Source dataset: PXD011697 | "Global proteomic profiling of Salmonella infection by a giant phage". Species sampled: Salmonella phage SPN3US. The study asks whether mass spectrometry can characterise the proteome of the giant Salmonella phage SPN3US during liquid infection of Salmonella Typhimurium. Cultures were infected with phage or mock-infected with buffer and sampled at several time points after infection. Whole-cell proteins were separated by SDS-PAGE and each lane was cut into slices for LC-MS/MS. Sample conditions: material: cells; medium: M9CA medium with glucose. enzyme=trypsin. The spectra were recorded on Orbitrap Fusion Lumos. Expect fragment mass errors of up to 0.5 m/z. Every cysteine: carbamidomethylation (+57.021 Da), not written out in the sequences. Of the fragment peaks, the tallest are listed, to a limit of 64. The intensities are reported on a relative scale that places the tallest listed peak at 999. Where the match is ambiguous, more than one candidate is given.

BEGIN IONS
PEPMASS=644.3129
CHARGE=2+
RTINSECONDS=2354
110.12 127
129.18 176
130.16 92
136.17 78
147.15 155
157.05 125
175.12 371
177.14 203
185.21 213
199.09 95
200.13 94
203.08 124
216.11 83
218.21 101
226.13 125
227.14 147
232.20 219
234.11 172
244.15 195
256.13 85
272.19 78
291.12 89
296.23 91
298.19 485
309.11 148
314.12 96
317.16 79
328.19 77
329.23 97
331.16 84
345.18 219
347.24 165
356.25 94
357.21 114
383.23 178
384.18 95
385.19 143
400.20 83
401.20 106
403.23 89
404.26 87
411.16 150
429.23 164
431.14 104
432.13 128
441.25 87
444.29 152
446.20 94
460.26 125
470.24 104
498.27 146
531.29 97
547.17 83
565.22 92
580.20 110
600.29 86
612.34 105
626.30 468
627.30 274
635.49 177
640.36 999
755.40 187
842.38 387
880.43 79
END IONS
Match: SDNESDPVVIGR (99%)
Modified residues: none; Formula: C52H86N16O22; Precursor error: +0.8 ppm; Cleavages seen: 9 of 11; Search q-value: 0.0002; Stretches of unproven order: S1-D2, P7-V8
Peak assignments: y(1) at 175.12, y(2) at 232.20, y(3) at 345.18, y(4) at 444.29, y(6) at 640.36, y(7) at 755.40, y(8) at 842.38, b(2) at 203.08, b(3) at 317.16, b(4) at 446.20, y(1)-H2O at 157.05, y(3)-NH3 at 328.19, precursor-H2O++ at 635.49